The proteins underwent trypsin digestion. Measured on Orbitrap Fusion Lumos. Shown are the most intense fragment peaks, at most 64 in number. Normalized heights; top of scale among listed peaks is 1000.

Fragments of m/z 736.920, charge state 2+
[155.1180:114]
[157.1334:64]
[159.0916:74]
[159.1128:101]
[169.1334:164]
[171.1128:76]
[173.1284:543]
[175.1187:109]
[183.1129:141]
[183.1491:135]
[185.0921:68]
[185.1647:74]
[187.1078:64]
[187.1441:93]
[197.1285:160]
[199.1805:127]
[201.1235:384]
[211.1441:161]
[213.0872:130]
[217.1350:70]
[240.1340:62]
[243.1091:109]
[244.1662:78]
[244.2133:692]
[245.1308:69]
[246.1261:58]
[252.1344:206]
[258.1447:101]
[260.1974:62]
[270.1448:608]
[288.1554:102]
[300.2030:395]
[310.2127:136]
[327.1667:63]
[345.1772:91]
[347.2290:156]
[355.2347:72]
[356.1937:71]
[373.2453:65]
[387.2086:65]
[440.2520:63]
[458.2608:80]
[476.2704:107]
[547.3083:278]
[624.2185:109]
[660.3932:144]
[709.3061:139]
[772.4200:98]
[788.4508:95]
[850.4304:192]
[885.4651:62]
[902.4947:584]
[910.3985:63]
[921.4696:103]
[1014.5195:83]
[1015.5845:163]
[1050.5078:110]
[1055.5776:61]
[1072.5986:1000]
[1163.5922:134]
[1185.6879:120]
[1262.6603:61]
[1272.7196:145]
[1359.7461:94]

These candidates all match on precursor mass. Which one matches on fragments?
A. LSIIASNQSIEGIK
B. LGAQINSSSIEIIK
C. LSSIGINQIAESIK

Option C, LSSIGINQIAESIK. Matched ions (b and y): 4 for A, 3 for B and 15 for C.

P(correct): 99%
Annotation:
1072.5986,y10
270.1448,b3-H2O
902.4947,y8
173.1284,a2
201.1235,b2
547.3083,y5
1015.5845,y9
347.2290,y3
1272.7196,y12
660.3932,y6
183.1129,b2-H2O
1185.6879,y11
243.1091,int NQ
476.2704,y4
288.1554,b3
258.1447,int SIG
788.4508,y7
1359.7461,y13
345.1772,int SSIG
458.2608,b5
171.1128,int IG
356.1937,int INQ
440.2520,b5-H2O
260.1974,y2
885.4651,y8-NH3
240.1340,int SIG-H2O
1055.5776,y10-NH3